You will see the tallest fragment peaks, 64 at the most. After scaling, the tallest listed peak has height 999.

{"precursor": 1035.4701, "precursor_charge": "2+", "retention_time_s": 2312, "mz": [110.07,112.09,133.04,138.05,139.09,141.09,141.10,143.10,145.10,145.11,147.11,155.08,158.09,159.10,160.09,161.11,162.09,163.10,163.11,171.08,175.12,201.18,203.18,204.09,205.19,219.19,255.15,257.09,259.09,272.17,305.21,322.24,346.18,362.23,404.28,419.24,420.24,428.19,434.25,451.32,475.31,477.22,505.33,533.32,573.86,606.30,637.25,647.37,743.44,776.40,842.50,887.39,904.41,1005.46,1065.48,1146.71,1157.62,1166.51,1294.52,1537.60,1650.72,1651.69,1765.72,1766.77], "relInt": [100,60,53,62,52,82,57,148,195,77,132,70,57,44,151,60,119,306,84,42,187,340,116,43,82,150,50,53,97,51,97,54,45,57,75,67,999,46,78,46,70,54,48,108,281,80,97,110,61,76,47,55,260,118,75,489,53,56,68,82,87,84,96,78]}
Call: (itraq8)-DINEC(cam)ETPGIC(cam)MNGR (0.99)
Formula: C75[13C]7H136N25[15N]O30S3; Share of listed intensity explained: 37%; Protein match: Fibrillin-1 (FBN1, P35555); Organism: Homo sapiens; Precursor neutral mass: 2068.926 Da; Order not fixed by the main ion series: C5-E6, P8-I10, N13-G14
Labelled peaks:
y1	175.12
y3	346.18
y4	477.22
y5	637.25
y8	904.41
y9	1005.46
y11	1294.52
y13	1537.60
y14	1650.72
b1	420.24
b2	533.32
b3	647.37
b4	776.40
b6	1065.48
b7	1166.51
y1-NH3	158.09
y8-NH3	887.39
a2	505.33
int(PGIC(cam))	428.19
imm R-NH3	112.09
imm C(cam)	133.04

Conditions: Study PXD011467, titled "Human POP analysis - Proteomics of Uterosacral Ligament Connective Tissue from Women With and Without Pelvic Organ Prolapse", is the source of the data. This one is from Homo sapiens. Sample conditions: material: uterosacral ligament connective tissue. Digestion: trypsin. The spectra were recorded on Q Exactive.